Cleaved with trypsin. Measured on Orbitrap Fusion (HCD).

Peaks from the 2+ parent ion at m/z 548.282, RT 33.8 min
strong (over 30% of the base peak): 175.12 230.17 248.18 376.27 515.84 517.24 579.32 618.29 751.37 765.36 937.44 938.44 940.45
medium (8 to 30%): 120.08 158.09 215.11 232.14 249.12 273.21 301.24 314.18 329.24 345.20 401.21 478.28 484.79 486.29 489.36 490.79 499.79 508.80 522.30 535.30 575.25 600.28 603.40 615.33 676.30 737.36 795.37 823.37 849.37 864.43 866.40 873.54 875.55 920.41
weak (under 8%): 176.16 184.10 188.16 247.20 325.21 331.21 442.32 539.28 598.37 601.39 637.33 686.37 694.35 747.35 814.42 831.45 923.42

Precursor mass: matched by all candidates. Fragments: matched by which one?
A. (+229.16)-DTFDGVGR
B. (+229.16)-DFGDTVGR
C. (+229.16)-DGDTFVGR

(+229.16)-DGDTFVGR, candidate C. Matched b and y ions: 7 for A, 7 for B and 12 for C.

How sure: confident
Fragment assignments: 175.12 = y1 +R, 232.14 = y2 +G, 331.21 = y3 +V, 478.28 = y4 +F, 579.32 = y5 +T, 694.35 = y6 +D, 751.37 = y7 +G, 345.20 = b1 +(+229.16)-D, 517.24 = b3 +GD, 618.29 = b4 +T, 765.36 = b5 +F, 864.43 = b6 +V, 158.09 = y1-NH3, 215.11 = y2-NH3, 314.18 = y3-NH3, 600.28 = b4-H2O, 747.35 = b5-H2O, 737.36 = a5, 539.28 = parent-H2O^2, 249.12 = internal-TF, 120.08 = imm. F, 230.17 = tag ion